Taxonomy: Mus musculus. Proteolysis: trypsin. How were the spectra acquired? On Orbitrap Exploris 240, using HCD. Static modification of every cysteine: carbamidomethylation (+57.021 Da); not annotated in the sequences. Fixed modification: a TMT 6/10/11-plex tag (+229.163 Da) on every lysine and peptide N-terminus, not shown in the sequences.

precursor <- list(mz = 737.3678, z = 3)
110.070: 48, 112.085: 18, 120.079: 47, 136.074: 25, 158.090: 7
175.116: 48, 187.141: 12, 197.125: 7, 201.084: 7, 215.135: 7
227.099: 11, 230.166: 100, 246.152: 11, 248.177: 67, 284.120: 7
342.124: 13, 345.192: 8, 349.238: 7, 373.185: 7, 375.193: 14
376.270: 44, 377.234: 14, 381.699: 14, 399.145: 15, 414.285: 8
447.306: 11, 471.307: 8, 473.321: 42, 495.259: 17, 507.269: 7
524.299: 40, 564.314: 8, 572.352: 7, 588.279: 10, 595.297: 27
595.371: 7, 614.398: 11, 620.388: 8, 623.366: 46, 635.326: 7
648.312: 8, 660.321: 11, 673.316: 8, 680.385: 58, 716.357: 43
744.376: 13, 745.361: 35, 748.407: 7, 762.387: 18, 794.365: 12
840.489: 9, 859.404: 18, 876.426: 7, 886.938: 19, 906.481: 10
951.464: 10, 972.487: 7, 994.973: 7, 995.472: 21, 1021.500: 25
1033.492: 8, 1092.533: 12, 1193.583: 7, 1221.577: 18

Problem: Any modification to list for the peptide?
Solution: None to report.

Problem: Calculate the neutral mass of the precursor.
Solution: The neutral mass is 2209.082 Da, from (m/z − 1.00728) × 3.

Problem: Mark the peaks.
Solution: 175.116 is y1, 762.387 is y6, 381.699 is y6 2+, 876.426 is y7, 495.259 is y8 2+, 595.297 is y10 2+, 794.365 is y14 2+, 377.234 is b1, 524.299 is b2, 623.366 is b3, 680.385 is b4, 906.481 is b6, 1021.500 is b7, 1092.533 is b8, 1221.577 is b9, 158.090 is y1-NH3, 648.312 is y5-NH3, 745.361 is y6-NH3, 373.185 is y6-NH3 2+, 859.404 is y7-NH3, 972.487 is y8-NH3, 349.238 is a1, 595.371 is a3, 1193.583 is a9, 201.084 is int(AE), 227.099 is int(PE), 284.120 is int(GPE), 342.124 is int(PED), 399.145 is int(GPED), 588.279 is int(PGNYR), 112.085 is Imm-R-NH3, 120.079 is Imm-F, 136.074 is Imm-Y, 230.166 is cleaved tag

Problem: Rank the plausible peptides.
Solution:
1. FFVGPEDAEINPGNYRR, 0.99

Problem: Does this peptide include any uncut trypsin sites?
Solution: 1, namely after R16.

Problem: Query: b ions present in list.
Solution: b1, b2, b3, b4, b6, b7, b8 and b9.

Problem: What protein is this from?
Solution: Inositol hexakisphosphate and diphosphoinositol-pentakisphosphate kinase 2 (Ppip5k2, Q6ZQB6), residues 13 to 29.